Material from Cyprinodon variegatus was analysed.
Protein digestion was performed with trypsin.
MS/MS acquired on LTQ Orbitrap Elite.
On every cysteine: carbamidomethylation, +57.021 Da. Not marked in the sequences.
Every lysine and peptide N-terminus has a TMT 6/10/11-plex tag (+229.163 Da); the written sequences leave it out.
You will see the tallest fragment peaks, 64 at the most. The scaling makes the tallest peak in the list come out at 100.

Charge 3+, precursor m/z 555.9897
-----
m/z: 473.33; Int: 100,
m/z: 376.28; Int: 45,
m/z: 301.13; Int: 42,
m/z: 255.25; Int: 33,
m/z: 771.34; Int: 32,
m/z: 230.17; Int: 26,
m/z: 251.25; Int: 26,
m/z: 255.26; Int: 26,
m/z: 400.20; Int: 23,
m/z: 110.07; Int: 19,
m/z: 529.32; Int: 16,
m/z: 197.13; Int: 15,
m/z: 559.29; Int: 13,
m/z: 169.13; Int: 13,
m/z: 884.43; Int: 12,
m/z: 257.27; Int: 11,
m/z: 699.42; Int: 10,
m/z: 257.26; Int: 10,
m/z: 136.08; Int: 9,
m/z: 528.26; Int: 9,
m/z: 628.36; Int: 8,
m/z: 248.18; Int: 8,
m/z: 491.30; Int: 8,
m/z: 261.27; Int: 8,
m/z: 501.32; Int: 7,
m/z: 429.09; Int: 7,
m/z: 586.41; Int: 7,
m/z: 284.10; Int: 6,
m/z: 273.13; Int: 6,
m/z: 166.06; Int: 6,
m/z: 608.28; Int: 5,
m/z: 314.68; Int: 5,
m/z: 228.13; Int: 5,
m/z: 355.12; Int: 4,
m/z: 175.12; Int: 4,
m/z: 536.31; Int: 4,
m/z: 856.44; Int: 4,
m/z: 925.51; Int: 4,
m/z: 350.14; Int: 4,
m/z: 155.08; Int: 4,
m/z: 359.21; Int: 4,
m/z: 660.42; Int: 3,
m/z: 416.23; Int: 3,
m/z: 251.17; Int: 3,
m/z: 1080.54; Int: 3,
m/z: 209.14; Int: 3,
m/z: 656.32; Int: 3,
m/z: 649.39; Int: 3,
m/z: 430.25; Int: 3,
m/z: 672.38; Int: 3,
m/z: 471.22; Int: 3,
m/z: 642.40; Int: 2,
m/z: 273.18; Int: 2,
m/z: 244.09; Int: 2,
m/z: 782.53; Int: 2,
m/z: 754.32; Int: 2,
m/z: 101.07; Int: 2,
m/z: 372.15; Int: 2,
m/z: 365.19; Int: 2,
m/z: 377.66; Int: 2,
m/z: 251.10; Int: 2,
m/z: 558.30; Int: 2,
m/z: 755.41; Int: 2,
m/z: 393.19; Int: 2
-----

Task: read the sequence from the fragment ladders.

Precursor neutral mass is 1664.947 Da (m/z 555.9897, charge state 3+).

y series read C-terminus first; origin at water plus a proton (19.018):
y1 376.28: +357.26 = K(+229.16)
y2 491.30: +115.02 = D
y3 628.36: +137.06 = H
Last y ion to MH+: 1037.59 = a stretch that the mass alone does not identify

The b-ion series, read from the N-terminus, with a start of 1.007 (one proton):
b1 359.21: +358.20 = E with the terminal +229.16
b2 416.23: +57.02 = G
b3 529.32: +113.09 = L/I
b4 642.40: +113.08 = L/I
b5 699.42: +57.02 = G
b7 925.51: +226.09 = a gap that may be E + P (this step gives no order)

b 925.51 plus y 628.36 differs from the neutral mass plus two protons by 113.09 = L/I

Sequence with mass gaps: EGLLG<226.09>LHDK. L is written for L/I.

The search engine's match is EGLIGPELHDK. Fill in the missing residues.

- PE: calculated 226.095, observed 226.09
Total: 1664.950 Da calculated, 1664.947 Da from the precursor.

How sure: 99%
Identified fragments: y1 at 376.28, y2 at 491.30, y3 at 628.36, y3^2 at 314.68, b1 at 359.21, b2 at 416.23, b3 at 529.32, b4 at 642.40, b5 at 699.42, b7 at 925.51, a3 at 501.32, H immonium at 110.07, tag ion at 230.17